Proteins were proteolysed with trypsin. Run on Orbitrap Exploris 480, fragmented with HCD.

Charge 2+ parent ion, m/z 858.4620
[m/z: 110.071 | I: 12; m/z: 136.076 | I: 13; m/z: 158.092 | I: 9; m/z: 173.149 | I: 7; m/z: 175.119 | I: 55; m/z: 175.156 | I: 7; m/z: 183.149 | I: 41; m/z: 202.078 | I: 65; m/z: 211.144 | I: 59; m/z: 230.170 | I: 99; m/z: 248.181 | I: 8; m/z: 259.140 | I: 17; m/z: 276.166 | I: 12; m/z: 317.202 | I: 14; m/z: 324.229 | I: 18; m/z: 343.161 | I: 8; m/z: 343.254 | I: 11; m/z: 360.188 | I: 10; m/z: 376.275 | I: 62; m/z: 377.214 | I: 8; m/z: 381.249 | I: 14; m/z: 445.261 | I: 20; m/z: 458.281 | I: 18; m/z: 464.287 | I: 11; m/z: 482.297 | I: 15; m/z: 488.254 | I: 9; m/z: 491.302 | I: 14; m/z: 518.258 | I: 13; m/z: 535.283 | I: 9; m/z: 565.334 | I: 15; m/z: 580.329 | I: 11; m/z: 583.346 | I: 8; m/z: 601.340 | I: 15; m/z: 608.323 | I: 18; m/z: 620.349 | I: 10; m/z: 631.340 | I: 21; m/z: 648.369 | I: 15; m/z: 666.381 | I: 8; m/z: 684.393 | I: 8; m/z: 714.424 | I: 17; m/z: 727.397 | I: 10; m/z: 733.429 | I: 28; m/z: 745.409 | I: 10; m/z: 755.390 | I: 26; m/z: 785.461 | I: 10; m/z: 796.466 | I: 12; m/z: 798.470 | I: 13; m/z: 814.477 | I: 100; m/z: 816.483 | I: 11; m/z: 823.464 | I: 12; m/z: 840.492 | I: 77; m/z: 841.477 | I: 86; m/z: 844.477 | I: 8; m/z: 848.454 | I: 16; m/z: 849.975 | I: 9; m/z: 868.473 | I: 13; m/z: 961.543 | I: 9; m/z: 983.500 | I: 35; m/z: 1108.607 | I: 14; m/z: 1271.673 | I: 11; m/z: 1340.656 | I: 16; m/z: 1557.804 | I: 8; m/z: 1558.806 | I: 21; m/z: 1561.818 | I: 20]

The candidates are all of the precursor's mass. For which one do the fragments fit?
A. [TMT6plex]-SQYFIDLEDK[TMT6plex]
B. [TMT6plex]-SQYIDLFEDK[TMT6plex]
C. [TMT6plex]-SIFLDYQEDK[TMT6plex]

It's A: [TMT6plex]-SQYFIDLEDK[TMT6plex].

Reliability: high
Peak assignments:
mz,ion
376.28,y1
491.30,y2
620.35,y3
733.43,y4
848.45,y5
961.54,y6
1108.61,y7
1271.67,y8
317.20,b1
445.26,b2
608.32,b3
755.39,b4
868.47,b5
983.50,b6
1340.66,b9
580.33,a3
727.40,a4
136.08,immonium Y
230.17,intact tag